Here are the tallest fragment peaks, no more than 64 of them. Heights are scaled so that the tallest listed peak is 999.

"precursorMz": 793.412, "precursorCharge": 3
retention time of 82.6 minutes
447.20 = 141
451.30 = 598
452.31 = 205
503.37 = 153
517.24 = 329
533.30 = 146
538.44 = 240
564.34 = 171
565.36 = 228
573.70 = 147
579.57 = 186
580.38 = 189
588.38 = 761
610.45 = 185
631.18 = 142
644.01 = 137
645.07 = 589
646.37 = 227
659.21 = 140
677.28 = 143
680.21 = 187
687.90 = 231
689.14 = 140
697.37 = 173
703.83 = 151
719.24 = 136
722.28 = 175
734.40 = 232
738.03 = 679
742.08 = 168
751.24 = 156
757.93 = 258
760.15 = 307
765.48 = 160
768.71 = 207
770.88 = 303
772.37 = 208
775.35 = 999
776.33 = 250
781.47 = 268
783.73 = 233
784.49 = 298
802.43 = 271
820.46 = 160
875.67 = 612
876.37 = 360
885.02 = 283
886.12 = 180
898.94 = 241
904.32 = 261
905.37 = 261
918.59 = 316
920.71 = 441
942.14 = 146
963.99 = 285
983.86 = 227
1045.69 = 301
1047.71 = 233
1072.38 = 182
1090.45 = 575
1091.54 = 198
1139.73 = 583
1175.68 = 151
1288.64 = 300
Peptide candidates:
  [TMTpro]-VVSSLQQEIWEEEDLNR (almost certain, 99%)
Mods: a TMTpro tag on the N-terminus
Chemical formula: C97[13C]7H165N25[15N]2O36
Monoisotopic mass: 2377.2086 Da
Bonds covered: 9 of 16
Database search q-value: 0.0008
Source protein: Nestin (NES, P48681)
Order not fixed by the main ion series: V1-V2, S3-Q6, Q7-E8, D14-L15, N16-R17
Fragment annotation: 503.37 [b(2)]; 517.24 [y(4)]; 588.38 [b(8)²⁺]; 645.07 [b(9)²⁺]; 646.37 [y(5)]; 738.03 [b(10)²⁺]; 775.35 [y(6)]; 776.33 [y(6) M+1]; 802.43 [b(11)²⁺]; 904.32 [y(7)]; 918.59 [b(6)]; 1045.69 [b(15)²⁺]; 1090.45 [y(8)]; 1091.54 [y(8) M+1]; 1175.68 [b(8)]; 1288.64 [b(9)]

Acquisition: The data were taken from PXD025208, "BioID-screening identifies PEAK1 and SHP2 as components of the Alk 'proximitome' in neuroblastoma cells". The biological source of the sample is Homo sapiens. Experimental condition: strain: neuroblastoma cell line expressing inducible ALK-BirA*; material: cells; extract: streptavidin pull-down of biotinylated proteins. Enzyme: trypsin. Instrument: Orbitrap Fusion Lumos; fragmentation: CID. Fragments were measured at unit resolution, so match them within 0.5 m/z.